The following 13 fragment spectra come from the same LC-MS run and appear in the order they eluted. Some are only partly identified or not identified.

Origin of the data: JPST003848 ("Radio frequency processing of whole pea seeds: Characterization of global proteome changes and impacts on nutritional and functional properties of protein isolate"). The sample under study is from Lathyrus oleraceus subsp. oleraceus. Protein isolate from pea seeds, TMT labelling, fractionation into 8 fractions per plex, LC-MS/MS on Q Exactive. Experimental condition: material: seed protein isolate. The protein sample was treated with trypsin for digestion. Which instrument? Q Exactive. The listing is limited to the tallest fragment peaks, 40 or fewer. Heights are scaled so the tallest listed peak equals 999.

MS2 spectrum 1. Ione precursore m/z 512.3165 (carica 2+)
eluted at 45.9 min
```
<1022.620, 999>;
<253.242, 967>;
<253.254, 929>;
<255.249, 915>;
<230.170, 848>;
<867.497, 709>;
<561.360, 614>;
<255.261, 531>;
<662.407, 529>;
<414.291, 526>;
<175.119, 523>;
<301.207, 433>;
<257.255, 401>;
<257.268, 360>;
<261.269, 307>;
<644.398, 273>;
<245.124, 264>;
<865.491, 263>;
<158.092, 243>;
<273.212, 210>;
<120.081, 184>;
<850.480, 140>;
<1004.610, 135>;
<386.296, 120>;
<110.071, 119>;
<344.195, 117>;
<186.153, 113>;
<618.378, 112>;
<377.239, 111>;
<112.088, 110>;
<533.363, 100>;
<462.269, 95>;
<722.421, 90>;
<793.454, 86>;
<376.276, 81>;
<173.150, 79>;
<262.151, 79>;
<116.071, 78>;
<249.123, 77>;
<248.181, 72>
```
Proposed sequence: [+229.1629]-ALFTVSR at M+1
Posterior probability: 0.99
Alternative assignments: none
Modified residues: a TMT 6/10/11-plex tag on the N-terminus; Theoretical neutral mass: 1021.6123 Da; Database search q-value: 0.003
Peak annotations:
112.09	R-NH3 immonium
120.08	F immonium
158.09	y1-NH3
175.12	y1
230.17	intact tag
245.12	y2-NH3
262.15	y2
273.21	a1
301.21	b1
344.20	y3-NH3
386.30	a2
414.29	b2
462.27	y4
533.36	a3
561.36	b3
644.40	b4-H2O
662.41	b4
722.42	y6
1022.62	p

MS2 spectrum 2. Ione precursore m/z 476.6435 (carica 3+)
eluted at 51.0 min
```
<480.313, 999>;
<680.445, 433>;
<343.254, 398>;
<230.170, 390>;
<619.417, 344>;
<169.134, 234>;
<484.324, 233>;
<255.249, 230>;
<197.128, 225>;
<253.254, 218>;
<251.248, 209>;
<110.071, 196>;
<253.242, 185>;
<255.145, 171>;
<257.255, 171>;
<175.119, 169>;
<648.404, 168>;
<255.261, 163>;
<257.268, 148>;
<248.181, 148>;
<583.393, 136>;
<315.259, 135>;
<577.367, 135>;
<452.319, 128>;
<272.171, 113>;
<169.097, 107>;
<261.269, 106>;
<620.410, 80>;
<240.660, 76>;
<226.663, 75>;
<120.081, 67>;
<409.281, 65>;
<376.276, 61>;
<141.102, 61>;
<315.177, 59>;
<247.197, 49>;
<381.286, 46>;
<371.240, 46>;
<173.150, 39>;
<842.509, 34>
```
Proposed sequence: [+229.1629]-LHPAVPVLVPR at M+1
Posterior probability: 0.99
Alternative assignments: none
Modified residues: a TMT 6/10/11-plex tag on the N-terminus; Theoretical neutral mass: 1425.9023 Da; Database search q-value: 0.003
Peak annotations:
110.07	H immonium
141.10	internal-PA-CO
169.10	internal-PA
169.13	internal-VP-CO
175.12	y1
197.13	internal-VP
230.17	intact tag
240.66	b2++
255.15	y2-NH3
272.17	y2
315.26	a1
343.25	b1
371.24	y3
409.28	internal-VPVL
452.32	a2
480.31	b2
484.32	y4
577.37	b3
583.39	y5
620.41	a4
648.40	b4
680.45	y6

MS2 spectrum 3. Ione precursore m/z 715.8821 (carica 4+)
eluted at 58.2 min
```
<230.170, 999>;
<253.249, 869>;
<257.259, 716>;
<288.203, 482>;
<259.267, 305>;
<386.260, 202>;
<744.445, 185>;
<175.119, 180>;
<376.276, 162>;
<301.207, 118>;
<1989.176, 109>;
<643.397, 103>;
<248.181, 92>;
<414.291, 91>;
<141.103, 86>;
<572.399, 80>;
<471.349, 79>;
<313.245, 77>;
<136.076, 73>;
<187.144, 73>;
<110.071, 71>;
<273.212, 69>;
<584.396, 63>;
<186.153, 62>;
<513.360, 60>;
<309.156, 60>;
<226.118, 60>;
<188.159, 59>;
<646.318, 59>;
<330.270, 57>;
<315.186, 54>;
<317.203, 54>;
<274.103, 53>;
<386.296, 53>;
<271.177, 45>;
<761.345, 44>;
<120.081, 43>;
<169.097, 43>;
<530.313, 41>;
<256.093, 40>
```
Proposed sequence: GDTIK[+229.1629]LPAGTIAYLANRDDNEDLR
Posterior probability: 0.90
Alternative assignments: none
Modified residues: a TMT 6/10/11-plex tag on K5; Theoretical neutral mass: 2859.4929 Da; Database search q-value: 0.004
Peak annotations:
136.08	Y immonium
175.12	y1
230.17	intact tag
256.09	b3-H2O
271.18	y2-NH3
274.10	b3
288.20	y2
646.32	y5
744.45	b5
761.35	y6

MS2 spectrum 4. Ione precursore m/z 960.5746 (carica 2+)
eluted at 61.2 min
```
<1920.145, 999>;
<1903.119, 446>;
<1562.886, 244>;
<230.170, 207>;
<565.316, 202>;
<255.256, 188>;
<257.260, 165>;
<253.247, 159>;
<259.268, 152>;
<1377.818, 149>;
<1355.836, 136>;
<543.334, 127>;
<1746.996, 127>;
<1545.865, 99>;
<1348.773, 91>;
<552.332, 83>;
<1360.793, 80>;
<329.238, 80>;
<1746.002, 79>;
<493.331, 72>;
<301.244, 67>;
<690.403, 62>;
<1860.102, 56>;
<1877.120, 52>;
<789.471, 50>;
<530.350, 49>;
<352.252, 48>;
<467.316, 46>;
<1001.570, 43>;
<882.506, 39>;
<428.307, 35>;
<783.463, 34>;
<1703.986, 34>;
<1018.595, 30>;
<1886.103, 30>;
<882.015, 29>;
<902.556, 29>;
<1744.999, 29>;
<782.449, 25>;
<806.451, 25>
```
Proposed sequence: unassigned

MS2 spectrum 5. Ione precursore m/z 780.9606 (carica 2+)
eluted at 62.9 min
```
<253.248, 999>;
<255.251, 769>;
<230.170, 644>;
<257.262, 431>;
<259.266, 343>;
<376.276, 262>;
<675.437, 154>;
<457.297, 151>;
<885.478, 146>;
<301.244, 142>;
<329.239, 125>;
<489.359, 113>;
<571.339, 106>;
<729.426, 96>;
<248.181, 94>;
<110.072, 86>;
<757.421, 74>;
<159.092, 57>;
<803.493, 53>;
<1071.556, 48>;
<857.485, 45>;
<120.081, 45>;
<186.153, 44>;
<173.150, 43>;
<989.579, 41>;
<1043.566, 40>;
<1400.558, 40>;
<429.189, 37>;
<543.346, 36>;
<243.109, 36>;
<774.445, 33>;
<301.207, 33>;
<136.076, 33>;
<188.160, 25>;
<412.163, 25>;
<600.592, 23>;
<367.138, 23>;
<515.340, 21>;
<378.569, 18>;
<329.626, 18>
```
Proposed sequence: [+229.1629]-VQNWQWLK[+229.1629] at M+1
Posterior probability: 0.99
Alternative assignments: none
Modified residues: a TMT 6/10/11-plex tag on the N-terminus and a TMT 6/10/11-plex tag on K8; Theoretical neutral mass: 1558.9026 Da; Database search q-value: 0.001
Peak annotations:
159.09	W immonium
230.17	intact tag
301.24	a1
329.24	b1
376.28	y1
429.19	internal-QNW
457.30	b2
489.36	y2
543.35	a3
571.34	b3
675.44	y3
729.43	a4
757.42	b4
803.49	y4
857.49	a5
885.48	b5
989.58	y5
1043.57	a6
1071.56	b6

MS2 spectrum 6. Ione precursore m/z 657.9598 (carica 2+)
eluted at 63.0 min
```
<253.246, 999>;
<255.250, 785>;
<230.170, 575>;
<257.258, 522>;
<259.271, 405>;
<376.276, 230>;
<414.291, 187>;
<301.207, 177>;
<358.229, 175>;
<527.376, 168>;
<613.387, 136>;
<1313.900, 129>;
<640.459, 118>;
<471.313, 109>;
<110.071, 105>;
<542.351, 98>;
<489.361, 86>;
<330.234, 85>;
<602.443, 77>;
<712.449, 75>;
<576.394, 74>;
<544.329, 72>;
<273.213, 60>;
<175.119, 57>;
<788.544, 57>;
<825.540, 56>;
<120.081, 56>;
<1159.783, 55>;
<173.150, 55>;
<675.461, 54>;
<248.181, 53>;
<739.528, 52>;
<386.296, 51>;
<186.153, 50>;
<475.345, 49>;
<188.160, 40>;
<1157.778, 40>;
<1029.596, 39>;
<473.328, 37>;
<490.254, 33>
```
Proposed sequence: [+229.1629]-QLAAVLLK[+229.1629] at M+1
Posterior probability: 0.90
Alternative assignments: none
Modified residues: a TMT 6/10/11-plex tag on the N-terminus and a TMT 6/10/11-plex tag on K8; Theoretical neutral mass: 1312.8848 Da; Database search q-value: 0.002
Peak annotations:
230.17	intact tag
330.23	a1
358.23	b1
376.28	y1
471.31	b2
489.36	y2
542.35	b3
602.44	y3
613.39	b4
712.45	b5
825.54	b6
1313.90	p

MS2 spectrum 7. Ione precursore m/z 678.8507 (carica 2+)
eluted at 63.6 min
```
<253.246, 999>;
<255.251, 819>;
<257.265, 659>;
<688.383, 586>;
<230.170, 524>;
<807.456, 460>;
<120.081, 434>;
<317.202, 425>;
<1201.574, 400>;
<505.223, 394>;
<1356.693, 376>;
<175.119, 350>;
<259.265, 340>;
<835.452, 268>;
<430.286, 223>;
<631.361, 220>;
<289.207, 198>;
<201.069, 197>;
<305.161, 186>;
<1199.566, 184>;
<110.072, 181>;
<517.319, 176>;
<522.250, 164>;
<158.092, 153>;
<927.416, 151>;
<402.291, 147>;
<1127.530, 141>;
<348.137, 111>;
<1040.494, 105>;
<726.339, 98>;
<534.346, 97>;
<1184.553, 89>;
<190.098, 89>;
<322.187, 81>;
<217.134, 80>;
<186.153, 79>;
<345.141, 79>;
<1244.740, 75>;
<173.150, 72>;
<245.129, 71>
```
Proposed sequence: [+229.1629]-SISNGFPCFR
Posterior probability: 0.90
Alternative assignments: none
Peak annotations:
120.08	F immonium
158.09	y1-NH3
175.12	y1
201.07	internal-PC
217.13	internal-FP-CO
230.17	intact tag
245.13	internal-FP
289.21	a1
305.16	y2-NH3
317.20	b1
322.19	y2
348.14	internal-FPC
402.29	a2
430.29	b2
505.22	y4-NH3
517.32	b3
522.25	y4
631.36	b4
688.38	b5
726.34	y6
807.46	a6
835.45	b6
927.42	y8
1040.49	y9
1356.69	p

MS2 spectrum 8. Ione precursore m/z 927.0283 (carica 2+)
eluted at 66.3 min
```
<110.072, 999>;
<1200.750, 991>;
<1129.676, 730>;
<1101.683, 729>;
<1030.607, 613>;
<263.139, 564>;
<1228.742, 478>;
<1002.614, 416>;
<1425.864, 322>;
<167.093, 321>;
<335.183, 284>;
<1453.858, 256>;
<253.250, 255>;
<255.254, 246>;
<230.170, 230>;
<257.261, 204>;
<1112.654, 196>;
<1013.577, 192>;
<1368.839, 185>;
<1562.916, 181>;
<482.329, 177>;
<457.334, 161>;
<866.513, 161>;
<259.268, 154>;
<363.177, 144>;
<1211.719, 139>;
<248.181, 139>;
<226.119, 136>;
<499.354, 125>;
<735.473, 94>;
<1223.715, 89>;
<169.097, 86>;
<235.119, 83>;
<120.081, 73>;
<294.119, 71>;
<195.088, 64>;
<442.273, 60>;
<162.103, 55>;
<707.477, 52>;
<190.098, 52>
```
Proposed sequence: [+229.1629]-LRPGVMFVVPAGHPF
Posterior probability: 0.90
Alternative assignments: none
Modified residues: a TMT 6/10/11-plex tag on the N-terminus; Theoretical neutral mass: 1852.0385 Da; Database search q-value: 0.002
Peak annotations:
110.07	H immonium
120.08	F immonium
167.09	internal-GH-CO
169.10	internal-PA
195.09	internal-GH
226.12	internal-PAG
230.17	intact tag
235.12	internal-HP
263.14	y2
363.18	internal-PAGH
482.33	b2-NH3
499.35	b2
735.47	b5-NH3
866.51	b6-NH3
1002.61	a7
1013.58	b7-NH3
1030.61	b7
1101.68	a8
1112.65	b8-NH3
1129.68	b8
1200.75	a9
1211.72	b9-NH3
1228.74	b9
1425.86	a12
1453.86	b12

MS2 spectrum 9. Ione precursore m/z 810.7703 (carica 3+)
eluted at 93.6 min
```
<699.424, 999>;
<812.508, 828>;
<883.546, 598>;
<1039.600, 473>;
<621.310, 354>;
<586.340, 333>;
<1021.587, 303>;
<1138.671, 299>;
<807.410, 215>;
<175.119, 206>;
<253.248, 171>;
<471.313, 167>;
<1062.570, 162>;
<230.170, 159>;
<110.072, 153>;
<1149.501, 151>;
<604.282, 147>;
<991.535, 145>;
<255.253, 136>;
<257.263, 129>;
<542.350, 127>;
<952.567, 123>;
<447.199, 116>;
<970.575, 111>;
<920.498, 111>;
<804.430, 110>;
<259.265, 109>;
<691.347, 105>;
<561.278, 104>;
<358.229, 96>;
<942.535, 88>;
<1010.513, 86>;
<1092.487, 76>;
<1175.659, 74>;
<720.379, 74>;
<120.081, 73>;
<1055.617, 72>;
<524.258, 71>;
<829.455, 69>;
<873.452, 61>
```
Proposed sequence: [+229.1629]-QIAC[+45.9877]IC[+45.9877]HGLLILAAAGVVEGR at M+2
Posterior probability: 0.90
Alternative assignments: none
Peak annotations:
110.07	H immonium
175.12	y1
230.17	intact tag
358.23	b1
471.31	b2
542.35	b3
691.35	b4
804.43	b5
829.46	y9
942.54	y10
1055.62	y11

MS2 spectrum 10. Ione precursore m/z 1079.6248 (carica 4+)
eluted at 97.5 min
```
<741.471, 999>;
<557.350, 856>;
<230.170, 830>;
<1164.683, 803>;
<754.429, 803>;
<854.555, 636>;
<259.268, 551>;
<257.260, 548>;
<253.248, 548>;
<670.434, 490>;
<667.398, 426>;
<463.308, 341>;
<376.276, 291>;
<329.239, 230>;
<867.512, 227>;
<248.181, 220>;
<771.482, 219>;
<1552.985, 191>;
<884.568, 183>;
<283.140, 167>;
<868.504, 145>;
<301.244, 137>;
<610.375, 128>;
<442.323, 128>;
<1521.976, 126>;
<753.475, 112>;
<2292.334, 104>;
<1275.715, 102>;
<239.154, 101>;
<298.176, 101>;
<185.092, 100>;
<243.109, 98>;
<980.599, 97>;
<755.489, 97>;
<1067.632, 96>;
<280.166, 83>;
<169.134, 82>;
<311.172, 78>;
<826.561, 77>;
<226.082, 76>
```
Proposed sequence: [+229.1629]-VLDLTIPVNK[+229.1629]PGQLQSFLLSGTQNQPSLLSGFSK[+229.1629] at M+1
Posterior probability: 0.40
Alternative assignments: [+229.1629]-VLDLTIPVN[+0.9840]K[+229.1629]PGQLQSFLLSGTQNQPSLLSGFSK[+229.1629] - 0.35
The 1 Da shift has two readings: isotope or deamidation.
Peak annotations, taking the likeliest candidate:
185.09	internal-PS
230.17	intact tag
243.11	internal-QN
280.17	internal-PSL-H2O
283.14	internal-PGQ
298.18	internal-PSL
301.24	a1
311.17	internal-PVN
329.24	b1
376.28	y1
442.32	b2
463.31	y2
557.35	b3
610.38	y3
667.40	y4
670.43	b4
753.48	b5-H2O
754.43	y5
771.48	b5
867.51	y6
884.57	b6
980.60	y7
1067.63	y8
1164.68	y9
1275.72	y10-NH3
2292.33	b17-NH3

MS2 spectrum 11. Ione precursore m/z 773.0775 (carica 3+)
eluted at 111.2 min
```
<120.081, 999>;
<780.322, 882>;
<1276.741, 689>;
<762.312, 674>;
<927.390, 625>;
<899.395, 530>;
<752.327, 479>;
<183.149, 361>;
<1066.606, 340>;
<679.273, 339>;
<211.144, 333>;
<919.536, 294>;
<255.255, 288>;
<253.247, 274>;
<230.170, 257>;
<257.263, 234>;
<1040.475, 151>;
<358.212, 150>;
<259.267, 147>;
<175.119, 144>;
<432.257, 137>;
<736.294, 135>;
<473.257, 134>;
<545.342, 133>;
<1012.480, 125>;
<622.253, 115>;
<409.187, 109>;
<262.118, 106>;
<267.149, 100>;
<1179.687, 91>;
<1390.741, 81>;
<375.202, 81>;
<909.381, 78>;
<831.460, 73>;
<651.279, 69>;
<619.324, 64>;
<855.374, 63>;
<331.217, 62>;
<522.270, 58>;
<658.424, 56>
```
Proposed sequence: [+229.1629]-EGGC[+45.9877]GTFIPLFFNLIASVR at M+1
Posterior probability: 0.90
Alternative assignments: none
Peak annotations:
120.08	F immonium
175.12	y1
183.15	internal-IP-CO
211.14	internal-IP
230.17	intact tag
262.12	internal-FN
331.22	a1
358.21	internal-FIP
375.20	internal-FNL
409.19	internal-FFN
432.26	y4
473.26	b3
522.27	internal-LFFN
545.34	y5
619.32	internal-PLFFN
622.25	b4
651.28	a5
658.42	y6
679.27	b5
752.33	a6
762.31	b6-H2O
780.32	b6
899.40	a7
909.38	b7-H2O
919.54	y8
927.39	b7
1012.48	a8
1040.48	b8
1066.61	y9
1179.69	y10
1276.74	y11

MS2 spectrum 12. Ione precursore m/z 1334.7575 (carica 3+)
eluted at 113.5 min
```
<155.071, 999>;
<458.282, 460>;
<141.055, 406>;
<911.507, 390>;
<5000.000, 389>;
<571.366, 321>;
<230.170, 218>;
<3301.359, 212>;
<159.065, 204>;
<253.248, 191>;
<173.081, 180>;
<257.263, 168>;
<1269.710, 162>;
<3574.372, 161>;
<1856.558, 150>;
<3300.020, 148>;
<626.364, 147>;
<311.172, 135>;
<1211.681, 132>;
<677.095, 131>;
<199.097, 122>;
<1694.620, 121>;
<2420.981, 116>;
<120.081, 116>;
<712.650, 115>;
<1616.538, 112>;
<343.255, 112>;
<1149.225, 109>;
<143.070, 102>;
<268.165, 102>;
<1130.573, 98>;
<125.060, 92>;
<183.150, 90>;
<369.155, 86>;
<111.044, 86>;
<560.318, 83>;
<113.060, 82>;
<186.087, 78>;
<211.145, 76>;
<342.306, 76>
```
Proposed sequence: [+229.1629]-IDLPENINIFGQQLSLGPLLQSLGPLENVVANISR at M+1
Posterior probability: 0.55
Alternative assignments: none
Peak annotations:
120.08	F immonium
230.17	intact tag
268.17	internal-LGP
343.26	b1
458.28	b2
560.32	y5
571.37	b3
911.51	b6
1211.68	y11

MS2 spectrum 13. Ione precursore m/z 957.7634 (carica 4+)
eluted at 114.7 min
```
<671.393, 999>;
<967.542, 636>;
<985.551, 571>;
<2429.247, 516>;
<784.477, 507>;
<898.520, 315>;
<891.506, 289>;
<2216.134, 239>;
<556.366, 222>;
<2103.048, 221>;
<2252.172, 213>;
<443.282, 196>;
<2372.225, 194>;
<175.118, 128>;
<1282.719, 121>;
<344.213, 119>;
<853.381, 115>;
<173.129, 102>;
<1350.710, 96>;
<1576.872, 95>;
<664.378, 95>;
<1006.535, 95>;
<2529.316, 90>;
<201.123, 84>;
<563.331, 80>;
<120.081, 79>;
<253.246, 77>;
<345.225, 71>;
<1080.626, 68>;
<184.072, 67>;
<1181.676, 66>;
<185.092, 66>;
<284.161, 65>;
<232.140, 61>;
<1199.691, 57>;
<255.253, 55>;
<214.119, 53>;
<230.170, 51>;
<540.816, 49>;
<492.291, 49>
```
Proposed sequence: [+229.1629]-NVLDINSLTTVGGVIGQGFDILGSTVDNLTAFLGR + a sodium ion in place of a proton (+21.982 Da) (site open)
Posterior probability: 0.90
Alternative assignments: none
Peak annotations:
120.08	F immonium
173.13	internal-SL-CO
175.12	y1
201.12	internal-SL
214.12	internal-VGG
230.17	intact tag
232.14	y2
344.21	b1
345.23	y3
443.28	b2
492.29	y4
556.37	b3
563.33	y5
664.38	y6
671.39	b4
784.48	b5
891.51	y8
898.52	b6
967.54	b7-H2O
985.55	b7
1006.54	y9
1080.63	b8-H2O
1181.68	b9-H2O
1199.69	b9
1282.72	b10-H2O
1350.71	y13
1576.87	y15
2103.05	y20
2216.13	y21
2252.17	b20
2372.23	y23
2429.25	y24